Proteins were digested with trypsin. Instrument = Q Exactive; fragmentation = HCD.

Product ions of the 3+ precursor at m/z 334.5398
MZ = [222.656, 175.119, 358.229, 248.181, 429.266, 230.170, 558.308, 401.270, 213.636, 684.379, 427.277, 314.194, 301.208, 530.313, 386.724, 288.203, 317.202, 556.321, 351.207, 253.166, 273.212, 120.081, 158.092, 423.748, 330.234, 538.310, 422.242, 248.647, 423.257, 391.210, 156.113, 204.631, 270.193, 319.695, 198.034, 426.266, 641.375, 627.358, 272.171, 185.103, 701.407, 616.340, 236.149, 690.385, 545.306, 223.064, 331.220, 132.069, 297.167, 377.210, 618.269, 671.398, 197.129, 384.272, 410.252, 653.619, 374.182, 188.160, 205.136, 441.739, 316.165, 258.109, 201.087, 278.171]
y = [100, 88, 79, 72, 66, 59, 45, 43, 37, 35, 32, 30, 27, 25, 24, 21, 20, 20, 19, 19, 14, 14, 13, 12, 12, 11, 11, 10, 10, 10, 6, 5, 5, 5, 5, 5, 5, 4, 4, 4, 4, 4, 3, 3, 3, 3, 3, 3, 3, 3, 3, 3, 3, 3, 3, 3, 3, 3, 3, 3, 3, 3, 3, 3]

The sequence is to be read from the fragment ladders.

The precursor is at m/z 334.5398, its charge is 3+, and its neutral mass is 1000.598 Da.

The y ladder begins at 19.018 (water plus a proton) and is read from the C-terminus:
y1 175.119: +156.101 = R
y2 331.220: +156.101 = R
y(n) 701.407: +370.187 = a gap, not read here
Interval from the last y ion to the full peptide (MH+): 300.20 = A with the terminal +229.16

Reading the b ions from the N-terminus, with a proton (1.007) as the start:
b1 301.208: +300.201 = A with the terminal +229.16
b2 358.229: +57.021 = G
b3 429.266: +71.037 = A
b4 558.308: +129.042 = E
b5 671.398: +113.090 = L/I
Between the last b ion and the whole peptide (MH+ - H2O): 312.20 = maybe R + R

Answer: the peptide is (+229.16)-AGAELRR, with calculated mass 1000.598 Da. The mass differences alone cannot distinguish L from I.

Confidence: 0.99
Assigned peaks: [(175.12, "y1"), (331.22, "y2"), (222.66, "y3++"), (701.41, "y6"), (351.21, "y6++"), (301.21, "b1"), (358.23, "b2"), (429.27, "b3"), (558.31, "b4"), (671.40, "b5"), (158.09, "y1-NH3"), (314.19, "y2-NH3"), (427.28, "y3-NH3"), (556.32, "y4-NH3"), (278.17, "y4-H2O++"), (627.36, "y5-NH3"), (684.38, "y6-NH3"), (273.21, "a1"), (330.23, "a2"), (401.27, "a3"), (530.31, "a4"), (201.09, "int. AE"), (258.11, "int. GAE"), (270.19, "int. LR"), (230.17, "tag ion")]